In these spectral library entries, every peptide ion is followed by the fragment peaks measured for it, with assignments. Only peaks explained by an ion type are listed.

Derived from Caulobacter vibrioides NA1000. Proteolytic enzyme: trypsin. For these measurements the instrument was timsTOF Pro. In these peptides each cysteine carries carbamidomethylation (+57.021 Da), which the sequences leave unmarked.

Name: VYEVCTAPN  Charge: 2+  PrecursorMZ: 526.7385
230.114;76.5 (y2)
235.146;26.5 (a2)
263.141;25.6 (b2)
301.153;23.7 (y3)
392.182;100.0 (b3)
491.251;90.0 (b4)
518.229;19.2 (prec-NH3++)
562.228;31.0 (y5)
752.338;43.1 (b6)
795.371;17.3 (a7)
805.354;32.2 (b7-H2O)
823.359;32.9 (b7)
Confidence: near certain

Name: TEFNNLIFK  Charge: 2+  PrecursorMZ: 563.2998
203.099;11.3 (a2)
231.095;9.8 (b2)
262.117;18.3 (FN internal)
294.181;49.3 (y2)
341.218;5.7 (NLI internal)
342.178;17.4 (NNL internal)
376.161;20.8 (FNN internal)
407.264;16.1 (y3)
448.259;4.4 (y7++)
455.260;8.6 (NNLI internal)
489.246;35.3 (FNNL internal)
512.775;4.6 (y8++)
520.347;20.8 (y4)
589.233;4.7 (b5-NH3)
606.254;4.1 (b5)
634.390;40.3 (y5)
701.325;11.8 (b6-H2O)
719.340;12.5 (b6)
731.412;4.9 (y6-NH3)
748.439;74.1 (y6)
814.400;6.5 (b7-H2O)
878.472;9.3 (y7-NH3)
895.505;100.0 (y7)
1024.552;10.9 (y8)
1125.599;20.2 (prec)
Confidence: near certain

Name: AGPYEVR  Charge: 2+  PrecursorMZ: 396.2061
226.117;2.4 (b3)
274.188;13.8 (y2)
293.110;6.1 (YE internal)
318.143;5.2 (GPY internal)
332.176;8.7 (y5++)
385.216;2.5 (y3-H2O)
386.202;2.1 (y3-NH3)
403.227;27.6 (y3)
566.291;100.0 (y4)
663.347;23.0 (y5)
720.382;4.6 (y6)
Confidence: near certain